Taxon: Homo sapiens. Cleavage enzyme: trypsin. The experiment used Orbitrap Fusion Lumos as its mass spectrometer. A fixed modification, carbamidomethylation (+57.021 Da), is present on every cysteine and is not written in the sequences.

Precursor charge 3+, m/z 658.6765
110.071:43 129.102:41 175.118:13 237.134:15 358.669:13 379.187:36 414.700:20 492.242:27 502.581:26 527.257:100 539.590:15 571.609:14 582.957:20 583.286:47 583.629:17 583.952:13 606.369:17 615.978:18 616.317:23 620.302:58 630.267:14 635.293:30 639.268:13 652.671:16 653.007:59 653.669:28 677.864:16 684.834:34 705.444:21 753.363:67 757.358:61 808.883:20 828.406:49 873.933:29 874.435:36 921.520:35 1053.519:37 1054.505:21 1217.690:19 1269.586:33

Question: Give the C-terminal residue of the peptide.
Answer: It is arginine (R).

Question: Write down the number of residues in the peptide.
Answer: 17 residues.

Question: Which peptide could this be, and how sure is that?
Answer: KVLQHVSEPQAHQESTR, 99%

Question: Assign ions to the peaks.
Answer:
175.118  y1
492.242  y4
620.302  y5
757.358  y6
379.187  y6++
828.406  y7
414.700  y7++
1053.519  y9
527.257  y9++
1269.586  y11
635.293  y11++
684.834  y12++
753.363  y13++
873.933  y15++
582.957  y15+++
615.978  y16+++
606.369  b5
705.444  b6
921.520  b8
677.864  b12++
808.883  y14-NH3++
652.671  prec-H2O+++
653.007  prec-NH3+++
237.134  internal HV
110.071  Imm-H
616.317  y16+++ 13C
874.435  y15++ 13C